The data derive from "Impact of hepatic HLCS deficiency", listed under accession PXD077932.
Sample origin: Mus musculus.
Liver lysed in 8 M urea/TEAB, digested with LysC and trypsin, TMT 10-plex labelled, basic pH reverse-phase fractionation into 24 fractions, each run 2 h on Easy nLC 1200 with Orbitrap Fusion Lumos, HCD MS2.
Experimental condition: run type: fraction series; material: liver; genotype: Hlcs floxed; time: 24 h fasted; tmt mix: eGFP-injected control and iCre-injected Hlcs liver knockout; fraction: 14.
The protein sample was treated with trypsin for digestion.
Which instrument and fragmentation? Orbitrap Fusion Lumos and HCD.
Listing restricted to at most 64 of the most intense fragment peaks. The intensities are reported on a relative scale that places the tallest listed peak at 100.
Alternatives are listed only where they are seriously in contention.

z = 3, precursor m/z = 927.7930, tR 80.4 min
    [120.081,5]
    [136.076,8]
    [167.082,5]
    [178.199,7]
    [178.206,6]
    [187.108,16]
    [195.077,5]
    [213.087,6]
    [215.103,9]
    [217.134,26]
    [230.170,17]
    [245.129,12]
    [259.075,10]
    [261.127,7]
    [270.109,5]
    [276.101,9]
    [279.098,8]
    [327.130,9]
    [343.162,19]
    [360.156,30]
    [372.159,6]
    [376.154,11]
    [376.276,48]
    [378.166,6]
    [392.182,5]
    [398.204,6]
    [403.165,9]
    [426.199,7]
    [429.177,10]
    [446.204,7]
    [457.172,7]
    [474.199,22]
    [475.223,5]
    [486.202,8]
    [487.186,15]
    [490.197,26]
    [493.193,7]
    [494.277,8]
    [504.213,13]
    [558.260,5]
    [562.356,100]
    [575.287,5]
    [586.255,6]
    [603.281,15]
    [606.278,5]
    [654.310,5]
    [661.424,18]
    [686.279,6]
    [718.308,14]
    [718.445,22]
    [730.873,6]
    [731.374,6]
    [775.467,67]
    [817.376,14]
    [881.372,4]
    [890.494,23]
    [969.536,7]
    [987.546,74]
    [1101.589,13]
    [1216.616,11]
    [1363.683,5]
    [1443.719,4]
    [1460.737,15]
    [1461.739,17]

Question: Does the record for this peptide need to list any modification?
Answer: Yes. Modification(s): oxidation on M4 and a TMT 6/10/11-plex tag on K22.

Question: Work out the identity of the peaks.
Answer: 376.276 -> y1 +K(+229.16); 562.356 -> y2 +W; 661.424 -> y3 +V; 718.445 -> y4 +G; 775.467 -> y5 +G; 890.494 -> y6 +D; 987.546 -> y7 +P; 494.277 -> y7(2+); 1101.589 -> y8 +N; 1216.616 -> y9 +D; 1363.683 -> y10 +F; 1460.737 -> y11 +P; 730.873 -> y11(2+); 215.103 -> b2 +DV; 343.162 -> b3 +Q; 490.197 -> b4 +M(+15.99); 603.281 -> b5 +L; 718.308 -> b6 +D; 817.376 -> b7 +V; 969.536 -> y7-H2O; 1443.719 -> y11-NH3; 426.199 -> b4-CH4SO; 586.255 -> b5-NH3; 654.310 -> b6-CH4SO; 187.108 -> a2; 575.287 -> a5; 213.087 -> internal PD; 217.134 -> internal PF-CO; 245.129 -> internal PF; 261.127 -> internal M(+15.99)L; 270.109 -> internal PDG; 276.101 -> internal QM(+15.99); 279.098 -> internal YD; 327.130 -> internal DNP; 360.156 -> internal PFD; 376.154 -> internal M(+15.99)LD; 378.166 -> internal DVY; 392.182 -> internal YDL; 474.199 -> internal PFDN; 475.223 -> internal M(+15.99)LDV; 493.193 -> internal DVYD; 504.213 -> internal QM(+15.99)LD; 686.279 -> internal PFDNPD; 120.081 -> imm(F); 136.076 -> imm(Y); 230.170 -> intact tag; 731.374 -> y11(2+) isotope; 1461.739 -> y11 isotope

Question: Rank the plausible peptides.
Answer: DVQM(+15.99)LDVYDLIPFDNPDGGVWK(+229.16)
How sure: 99%

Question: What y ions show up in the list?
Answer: y1, y2, y3, y4, y5, y6, y7, y8, y9, y10 and y11.